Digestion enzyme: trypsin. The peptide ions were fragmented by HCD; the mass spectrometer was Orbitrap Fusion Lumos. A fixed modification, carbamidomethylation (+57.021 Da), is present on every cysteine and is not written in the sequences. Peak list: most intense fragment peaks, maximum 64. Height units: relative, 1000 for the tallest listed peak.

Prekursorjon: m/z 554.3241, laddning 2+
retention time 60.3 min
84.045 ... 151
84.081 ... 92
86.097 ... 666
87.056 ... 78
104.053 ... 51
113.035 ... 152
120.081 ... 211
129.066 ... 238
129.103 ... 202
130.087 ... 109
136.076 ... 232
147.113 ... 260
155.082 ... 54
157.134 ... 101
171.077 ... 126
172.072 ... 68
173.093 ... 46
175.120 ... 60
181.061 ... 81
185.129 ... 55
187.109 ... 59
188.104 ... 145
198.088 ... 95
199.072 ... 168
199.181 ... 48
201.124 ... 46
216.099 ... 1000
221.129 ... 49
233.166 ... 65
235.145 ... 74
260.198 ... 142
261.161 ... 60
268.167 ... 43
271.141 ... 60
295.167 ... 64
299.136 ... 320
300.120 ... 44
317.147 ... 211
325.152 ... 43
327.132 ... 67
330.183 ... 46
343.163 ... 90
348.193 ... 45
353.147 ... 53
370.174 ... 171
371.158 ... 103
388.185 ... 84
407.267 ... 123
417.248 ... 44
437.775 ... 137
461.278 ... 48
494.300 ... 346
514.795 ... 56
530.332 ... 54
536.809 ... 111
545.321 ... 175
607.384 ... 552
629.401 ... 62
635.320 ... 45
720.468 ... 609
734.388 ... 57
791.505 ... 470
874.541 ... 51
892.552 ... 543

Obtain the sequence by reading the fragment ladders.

For precursor m/z 554.3241 and charge 2+: neutral mass 1106.634 Da.

y series, reading in from the C-terminus, initial value water plus a proton (19.018):
y1 147.113: +128.095 = K
y2 260.198: +113.085 = L/I
y3 407.267: +147.069 = F
y4 494.300: +87.033 = S
y5 607.384: +113.084 = L/I
y6 720.468: +113.084 = L/I
y7 791.505: +71.037 = A
y8 892.552: +101.047 = T
Difference between MH+ and the last y ion: 215.09 = perhaps N + T, or Q + S (order unknown)

In the b series, reading runs from the N-terminus and begins at a proton (1.007):
b2 216.099: +215.092 = perhaps N + T, or Q + S (order unknown)
b3 317.147: +101.048 = T
b4 388.185: +71.038 = A

These steps get as far as <gap 215.092>TALLSFLK, leaving the gaps open. L is written for L/I.

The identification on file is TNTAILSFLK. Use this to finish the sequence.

215.092 Da is TN, whose residues add up to 215.091.
The whole peptide comes to 1106.634 Da, against 1106.634 measured.

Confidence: 0.99
Assignments:
147.113  y1
260.198  y2
407.267  y3
494.300  y4
607.384  y5
720.468  y6
791.505  y7
892.552  y8
216.099  b2
317.147  b3
388.185  b4
129.103  y1-18
130.087  y1-17
874.541  y8-18
437.775  y8-18^2+
198.088  b2-18
199.072  b2-17
299.136  b3-18
300.120  b3-17
370.174  b4-18
371.158  b4-17
188.104  a2
545.321  p-18^2+
155.082  int TA-18
157.134  int AI-28
173.093  int TA
185.129  int AI
201.124  int LS
233.166  int FL-28
261.161  int FL
330.183  int LSF-18
348.193  int LSF
461.278  int ILSF
84.081  immonium K-17
86.097  immonium L/I
87.056  immonium N
120.081  immonium F